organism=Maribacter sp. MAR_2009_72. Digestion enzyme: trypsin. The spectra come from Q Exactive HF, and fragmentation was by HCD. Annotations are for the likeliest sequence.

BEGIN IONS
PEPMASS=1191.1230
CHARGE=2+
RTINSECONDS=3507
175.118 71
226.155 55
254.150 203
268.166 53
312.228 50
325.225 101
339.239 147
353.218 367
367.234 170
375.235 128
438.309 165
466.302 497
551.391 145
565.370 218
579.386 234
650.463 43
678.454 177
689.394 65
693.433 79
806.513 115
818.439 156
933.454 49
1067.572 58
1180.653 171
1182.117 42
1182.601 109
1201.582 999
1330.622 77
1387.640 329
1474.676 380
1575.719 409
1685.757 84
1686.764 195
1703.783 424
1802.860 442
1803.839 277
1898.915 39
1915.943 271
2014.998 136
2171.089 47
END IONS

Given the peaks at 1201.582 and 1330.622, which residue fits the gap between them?
The gap equals 129.040 and corresponds to glutamate (E), which has a residue mass of 129.043.

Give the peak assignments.
175.12 = y1 +R, 375.24 = y3 +SI, 689.39 = y6 +SNI, 818.44 = y7 +E, 933.45 = y8 +D, 1201.58 = y11 +PGN, 1330.62 = y12 +E, 1387.64 = y13 +G, 1474.68 = y14 +S, 1575.72 = y15 +T, 1703.78 = y16 +Q, 1802.86 = y17 +V, 1915.94 = y18 +I, 2015.00 = y19 +V, 2171.09 = y21 +GV, 268.17 = b3 +LPG, 367.23 = b4 +V, 466.30 = b5 +V, 579.39 = b6 +I, 678.45 = b7 +V, 806.51 = b8 +Q, 1180.65 = b12, 1685.76 = y16-H2O, 1686.76 = y16-NH3, 1898.92 = y18-NH3, 339.24 = a4, 438.31 = a5, 551.39 = a6, 650.46 = a7, 1182.12 = precursor-H2O++, 1182.60 = precursor-NH3++, 254.15 = internal PGV, 312.23 = internal VVI, 353.22 = internal PGVV, 565.37 = internal PGVVIV

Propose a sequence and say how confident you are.
LPGVVIVQTSGEPGNDESNISIR
Match confidence: 99%
Other contenders: nothing close

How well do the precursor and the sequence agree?
From the calculated m/z, 1191.1190, an error of +3.4 ppm follows.

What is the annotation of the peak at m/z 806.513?
The peak at m/z 806.513 comes from b8, that is, the first 8 residues (LPGVVIVQ), charge 1+.